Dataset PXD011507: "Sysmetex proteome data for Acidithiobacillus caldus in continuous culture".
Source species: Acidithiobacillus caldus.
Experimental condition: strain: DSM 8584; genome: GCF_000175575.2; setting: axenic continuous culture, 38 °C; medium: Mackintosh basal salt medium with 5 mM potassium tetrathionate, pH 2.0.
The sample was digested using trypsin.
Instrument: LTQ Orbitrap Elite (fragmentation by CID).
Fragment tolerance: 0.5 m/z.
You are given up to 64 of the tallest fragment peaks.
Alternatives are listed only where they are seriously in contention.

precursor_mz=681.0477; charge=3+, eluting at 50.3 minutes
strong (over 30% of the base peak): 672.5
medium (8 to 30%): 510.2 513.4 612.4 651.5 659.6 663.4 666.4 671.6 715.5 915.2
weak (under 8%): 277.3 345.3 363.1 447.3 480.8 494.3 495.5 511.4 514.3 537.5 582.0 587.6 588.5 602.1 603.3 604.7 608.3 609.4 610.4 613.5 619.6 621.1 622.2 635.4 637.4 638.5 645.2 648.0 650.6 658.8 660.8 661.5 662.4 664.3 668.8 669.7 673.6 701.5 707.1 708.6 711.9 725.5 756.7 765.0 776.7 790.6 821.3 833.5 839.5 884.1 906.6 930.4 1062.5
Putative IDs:
  IVYNEQGRIENIVPLQR, 99%
Elemental formula: C90H149N27O27
Monoisotopic mass: 2040.1116 Da
Precursor error: +4.7 ppm
Share of listed intensity explained: 20%
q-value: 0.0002
Source protein: Ribonuclease R (rnr, A0A1E7YRK5)
Ion assignments: 513.4: y4; 514.3: y4 iso1; 612.4: y5; 613.5: y5 iso1; 648.0: y11++; 711.9: y12++; 715.5: b12++; 725.5: y6; 765.0: b13++; 833.5: y14++; 839.5: y7; 915.2: y15++